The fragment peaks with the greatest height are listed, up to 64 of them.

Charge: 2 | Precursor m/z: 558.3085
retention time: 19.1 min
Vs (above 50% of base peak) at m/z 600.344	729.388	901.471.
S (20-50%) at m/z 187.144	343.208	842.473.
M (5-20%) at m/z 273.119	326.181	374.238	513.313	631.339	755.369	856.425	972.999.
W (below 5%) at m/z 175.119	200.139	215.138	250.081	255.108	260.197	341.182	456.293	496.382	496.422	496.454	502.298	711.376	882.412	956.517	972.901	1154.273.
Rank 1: TIGNVEQNIK, 99%
PTMs: none
Formula: C47H82N14O17
Theoretical neutral mass: 1114.5982 Da
Precursor mass error: +3.8 ppm
Matched intensity: 38%
Bonds covered: 5 of 9
Precursor neutral mass: 1114.602 Da
Order not fixed by the main ion series: T1-I2, G3-V5, I9-K10
Matched peaks: 187.14 = a2, 215.14 = b2, 260.20 = y2, 374.24 = y3, 502.30 = y4, 631.34 = y5, 901.47 = y8

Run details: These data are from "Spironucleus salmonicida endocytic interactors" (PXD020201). The biological material was derived from Spironucleus salmonicida. Experimental condition: extract: native anti-HA co-immunoprecipitation eluate. Digestion of the proteins employed trypsin. Mass spectrometer used: Orbitrap Fusion Lumos.